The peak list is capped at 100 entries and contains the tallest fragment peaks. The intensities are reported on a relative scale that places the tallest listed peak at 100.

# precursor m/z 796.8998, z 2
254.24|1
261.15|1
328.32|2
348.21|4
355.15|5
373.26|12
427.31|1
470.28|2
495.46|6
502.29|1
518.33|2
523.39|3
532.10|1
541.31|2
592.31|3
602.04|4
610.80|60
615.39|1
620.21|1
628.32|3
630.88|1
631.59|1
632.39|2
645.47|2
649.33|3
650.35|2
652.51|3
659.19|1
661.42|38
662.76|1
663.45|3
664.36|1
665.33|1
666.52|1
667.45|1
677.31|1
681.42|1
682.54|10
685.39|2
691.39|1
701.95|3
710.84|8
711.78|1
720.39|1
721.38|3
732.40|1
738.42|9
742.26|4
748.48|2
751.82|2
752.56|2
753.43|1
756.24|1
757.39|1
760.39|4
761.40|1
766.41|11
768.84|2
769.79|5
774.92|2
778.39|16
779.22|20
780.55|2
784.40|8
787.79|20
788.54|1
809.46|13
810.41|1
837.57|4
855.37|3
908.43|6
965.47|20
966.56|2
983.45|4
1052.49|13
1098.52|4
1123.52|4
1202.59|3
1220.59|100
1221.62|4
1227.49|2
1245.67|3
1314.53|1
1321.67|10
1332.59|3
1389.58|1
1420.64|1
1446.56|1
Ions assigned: 348.21 = y4 | 738.42 = y7 +QDF | 809.46 = y8 +A | 908.43 = y9 +V | 965.47 = y10 +G | 1052.49 = y11 +S | 1123.52 = y12 +A | 1220.59 = y13 +P | 610.80 = y13++ | 1321.67 = y14 +T | 661.42 = y14++ | 710.84 = y15++ +V | 373.26 = b4 | 628.32 = b7 +PAS | 685.39 = b8 +G | 784.40 = b9 +V | 855.37 = b10 +A | 983.45 = b11 +Q | 1098.52 = b12 +D | 1245.67 = b13 +F | 1332.59 = b14 +S | 592.31 = y6-H2O | 721.38 = y7-NH3 | 1202.59 = y13-H2O | 701.95 = y15-H2O++ | 355.15 = b4-H2O | 523.39 = b6-H2O | 766.41 = b9-H2O | 837.57 = b10-H2O | 787.79 = precursor-H2O++ | 810.41 = y8 isotope | 1221.62 = y13 isotope
Peptide call: ATVTPASGVAQDFSGGK (very high, 99%)
Molecular formula: C68H109N19O25 | Calculated monoisotopic mass: 1591.7842 Da | Precursor mass error: +0.5 ppm | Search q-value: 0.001 | Precursor neutral mass: 1591.785 Da | Residues whose order the peaks leave open: A1-T2, G15-K17

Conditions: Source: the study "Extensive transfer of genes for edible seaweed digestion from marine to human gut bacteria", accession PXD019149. Organism: Bacteroides thetaiotaomicron. Conditions of this sample: strain: 3731. The protein sample was treated with trypsin for digestion. These spectra were measured on LTQ Orbitrap Classic. Low-resolution MS/MS; allow 0.5 m/z on fragment masses.